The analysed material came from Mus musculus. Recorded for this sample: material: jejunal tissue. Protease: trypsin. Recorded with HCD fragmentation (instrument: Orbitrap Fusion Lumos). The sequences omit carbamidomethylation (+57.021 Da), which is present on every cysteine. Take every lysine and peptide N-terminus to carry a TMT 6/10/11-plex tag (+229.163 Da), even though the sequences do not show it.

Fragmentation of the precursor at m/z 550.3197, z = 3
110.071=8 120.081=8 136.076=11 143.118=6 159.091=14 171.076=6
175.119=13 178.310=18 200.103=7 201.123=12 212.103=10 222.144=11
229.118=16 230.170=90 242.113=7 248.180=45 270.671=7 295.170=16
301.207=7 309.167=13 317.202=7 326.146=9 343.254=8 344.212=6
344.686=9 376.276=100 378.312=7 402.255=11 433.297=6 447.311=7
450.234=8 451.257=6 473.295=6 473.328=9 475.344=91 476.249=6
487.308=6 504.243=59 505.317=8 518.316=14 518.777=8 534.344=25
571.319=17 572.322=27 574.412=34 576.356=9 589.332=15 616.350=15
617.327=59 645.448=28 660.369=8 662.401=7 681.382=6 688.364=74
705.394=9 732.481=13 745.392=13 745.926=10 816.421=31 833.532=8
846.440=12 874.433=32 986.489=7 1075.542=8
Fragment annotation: 376.276 [y1+ +K]; 475.344 [y2+ +V]; 574.412 [y3+ +V]; 645.448 [y4+ +A]; 732.481 [y5+ +S]; 833.532 [y6+ +T]; 344.212 [b1+ +N]; 504.243 [b2+ +C]; 617.327 [b3+ +I]; 688.364 [b4+ +A]; 816.421 [b5+ +Q]; 1075.542 [b8+ +TSA]; 986.489 [b7-H2O+]; 476.249 [a2+]; 589.332 [a3+]; 660.369 [a4+]; 200.103 [AQ internal]; 230.170 [intact tag]
Assignment: NCIAQTSAVVK
Certainty: 0.99
Other contenders: none found
Modified residues: only the fixed ones
Molecular formula: C65[13C]8H127N17[15N]2O21S
Theoretical neutral mass: 1647.9384 Da
Explained intensity: 55%
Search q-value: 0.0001
Protein match: Protein MIX23 (Mix23, Q8R3Q6)
Residues: 73-83
Precursor neutral mass: 1647.937 Da
Stretches of unproven order: none